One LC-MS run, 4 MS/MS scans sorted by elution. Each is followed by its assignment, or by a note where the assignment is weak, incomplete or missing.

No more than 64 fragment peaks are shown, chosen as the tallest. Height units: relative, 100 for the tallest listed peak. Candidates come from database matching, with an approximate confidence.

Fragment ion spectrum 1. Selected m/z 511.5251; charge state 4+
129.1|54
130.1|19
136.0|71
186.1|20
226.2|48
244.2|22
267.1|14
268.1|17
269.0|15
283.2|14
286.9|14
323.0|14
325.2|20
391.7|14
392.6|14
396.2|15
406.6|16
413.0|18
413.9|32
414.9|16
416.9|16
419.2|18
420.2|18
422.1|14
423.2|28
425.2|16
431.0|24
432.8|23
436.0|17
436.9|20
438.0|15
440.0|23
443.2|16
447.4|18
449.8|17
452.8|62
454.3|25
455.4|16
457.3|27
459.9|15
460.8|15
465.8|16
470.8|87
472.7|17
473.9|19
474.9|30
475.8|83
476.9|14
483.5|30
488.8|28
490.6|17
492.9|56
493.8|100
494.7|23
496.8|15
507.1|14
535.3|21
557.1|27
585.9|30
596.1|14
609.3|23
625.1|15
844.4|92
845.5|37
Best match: NVKPLGYTTPKPSADETPK
Probability correct: 0.90
Modifications: none
Elemental formula: C91H147N23O30
Monoisotopic mass: 2042.0684 Da
Error: +1.4 ppm
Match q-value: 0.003
Residues whose order the peaks leave open: N1-G6, Y7-T8, T9-K11, P12-T17, P18-K19
Assignments: 244.2 y2 | 844.4 y8 | 585.9 y11^2 | 609.3 b6 | 129.1 y1-18 | 226.2 y2-18 | 186.1 a2 | 325.2 b3-17 or y9^3 | 535.3 y10^2 or b5-17 | 507.1 precursor-18^4 | 136.0 Imm-Y | 845.5 y8 isotope

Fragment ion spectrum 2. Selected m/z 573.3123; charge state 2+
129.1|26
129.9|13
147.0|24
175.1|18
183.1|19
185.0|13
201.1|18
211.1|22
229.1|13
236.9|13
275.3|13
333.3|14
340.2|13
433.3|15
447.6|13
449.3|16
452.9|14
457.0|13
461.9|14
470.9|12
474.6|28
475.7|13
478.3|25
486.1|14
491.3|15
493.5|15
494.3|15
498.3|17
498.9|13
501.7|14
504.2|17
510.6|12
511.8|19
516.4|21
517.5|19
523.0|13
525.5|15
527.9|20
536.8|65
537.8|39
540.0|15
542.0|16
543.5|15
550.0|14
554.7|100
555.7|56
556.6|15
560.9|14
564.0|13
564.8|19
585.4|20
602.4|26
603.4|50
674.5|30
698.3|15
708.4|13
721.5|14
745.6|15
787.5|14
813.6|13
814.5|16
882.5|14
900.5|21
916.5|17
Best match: EDSGLRELVK
Probability correct: 0.45
Runners-up: REDLALDSVK (0.20)
Assignments (top candidate): 147.0 y1 | 814.5 y7 | 787.5 b7 | 900.5 b8 | 129.1 y1-18 | 229.1 y2-17 | 882.5 b8-18

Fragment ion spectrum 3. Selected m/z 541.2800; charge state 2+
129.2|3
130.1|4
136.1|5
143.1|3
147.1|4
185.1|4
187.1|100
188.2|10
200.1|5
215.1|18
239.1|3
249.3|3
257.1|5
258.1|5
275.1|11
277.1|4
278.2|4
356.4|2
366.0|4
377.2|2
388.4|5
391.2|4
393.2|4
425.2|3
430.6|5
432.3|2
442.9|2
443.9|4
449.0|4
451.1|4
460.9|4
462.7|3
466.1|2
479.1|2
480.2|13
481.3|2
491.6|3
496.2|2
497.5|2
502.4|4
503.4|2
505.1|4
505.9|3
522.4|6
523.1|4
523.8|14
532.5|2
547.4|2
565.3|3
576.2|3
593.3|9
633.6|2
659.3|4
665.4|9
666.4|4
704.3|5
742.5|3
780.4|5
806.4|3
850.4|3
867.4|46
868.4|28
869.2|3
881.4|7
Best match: no peptide assigned

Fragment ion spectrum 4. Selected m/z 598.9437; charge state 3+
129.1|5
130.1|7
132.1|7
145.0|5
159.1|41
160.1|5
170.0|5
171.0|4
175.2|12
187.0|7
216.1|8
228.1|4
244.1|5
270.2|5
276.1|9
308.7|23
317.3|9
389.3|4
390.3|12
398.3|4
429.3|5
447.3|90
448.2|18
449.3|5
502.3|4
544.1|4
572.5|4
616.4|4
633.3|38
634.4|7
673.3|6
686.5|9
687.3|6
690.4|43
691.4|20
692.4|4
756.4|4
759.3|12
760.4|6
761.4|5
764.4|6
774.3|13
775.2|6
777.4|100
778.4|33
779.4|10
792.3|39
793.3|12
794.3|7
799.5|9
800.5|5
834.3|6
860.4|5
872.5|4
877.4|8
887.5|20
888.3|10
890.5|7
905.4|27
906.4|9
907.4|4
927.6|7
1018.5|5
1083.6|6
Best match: QDAVDYLTWSFMYR
Probability correct: 0.50
Assignments: 175.2 y1 | 616.4 y4 | 308.7 y4^2 | 244.1 b2 | 872.5 y6-17 | 216.1 a2 | 159.1 Imm-W

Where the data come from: Sample source (organism): Arabidopsis thaliana. The sample: treatment: CLE45 peptide; material: cotyledons (VISUAL assay); dose: 100 nM; time: 30 min treatment; extract: anti-GFP immunoprecipitate, MAKR5 gel band 60-100 kDa. Peptides were generated by digestion with trypsin. The mass spectrometer was Orbitrap Fusion. Fragment tolerance: 0.5 m/z.